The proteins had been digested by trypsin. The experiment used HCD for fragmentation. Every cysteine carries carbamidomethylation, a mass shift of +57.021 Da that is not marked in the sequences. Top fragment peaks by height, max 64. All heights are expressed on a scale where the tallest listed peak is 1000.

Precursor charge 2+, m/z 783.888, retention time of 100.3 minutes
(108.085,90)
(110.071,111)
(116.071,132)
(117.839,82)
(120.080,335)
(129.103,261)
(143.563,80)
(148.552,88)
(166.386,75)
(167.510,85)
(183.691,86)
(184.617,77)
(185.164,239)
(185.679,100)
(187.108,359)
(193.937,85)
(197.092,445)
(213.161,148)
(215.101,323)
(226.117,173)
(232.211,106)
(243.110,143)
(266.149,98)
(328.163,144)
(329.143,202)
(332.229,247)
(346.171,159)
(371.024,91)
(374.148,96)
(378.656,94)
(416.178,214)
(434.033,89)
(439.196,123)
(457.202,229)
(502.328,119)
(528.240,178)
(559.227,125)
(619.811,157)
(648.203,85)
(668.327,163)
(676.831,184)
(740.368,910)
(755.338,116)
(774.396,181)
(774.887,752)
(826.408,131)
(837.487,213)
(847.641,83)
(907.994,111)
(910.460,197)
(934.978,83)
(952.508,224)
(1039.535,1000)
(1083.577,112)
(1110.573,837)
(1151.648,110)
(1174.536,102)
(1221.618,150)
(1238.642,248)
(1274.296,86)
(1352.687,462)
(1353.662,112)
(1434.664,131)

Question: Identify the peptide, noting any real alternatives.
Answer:
1) [Acetyl]-TANQASDTFSGIGKK: 0.99

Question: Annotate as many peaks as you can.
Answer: y10 1039.535 | y11 1110.573 | precursor-H2O 2+ 774.887 | y13 1352.687 | b2-H2O 197.092 | a2 187.108 | imm. F 120.080 | b2 215.101 | y1-H2O 129.103 | y12 1238.642 | y3 332.229 | b4 457.202 | y9 952.508 | y8 837.487 | b3 329.143 | y13 2+ 676.831 | b5 528.240 | y13-NH3 2+ 668.327 | y12 2+ 619.811 | y12-NH3 1221.618 | int NQ 243.110 | a1 116.071 | b4-H2O 439.196 | y5 502.328

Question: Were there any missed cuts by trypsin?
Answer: 1 left uncut: after K14.

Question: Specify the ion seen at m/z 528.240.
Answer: m/z 528.240 is labelled b5, which refers to the first 5 residues (TANQA), charge 1+.